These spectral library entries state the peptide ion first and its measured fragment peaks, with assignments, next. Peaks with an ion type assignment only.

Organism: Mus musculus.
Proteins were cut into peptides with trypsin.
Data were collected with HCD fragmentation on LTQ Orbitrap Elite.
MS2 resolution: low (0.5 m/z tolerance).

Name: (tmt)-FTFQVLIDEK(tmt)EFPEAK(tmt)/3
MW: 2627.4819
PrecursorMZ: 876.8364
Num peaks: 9
376.28 61 y1
377.24 84 b1
447.32 68 y2
478.30 73 b2
673.44 100 y4
753.45 92 b4
820.52 60 y5
852.53 74 b5
1193.76 56 b8
Posterior probability: 99%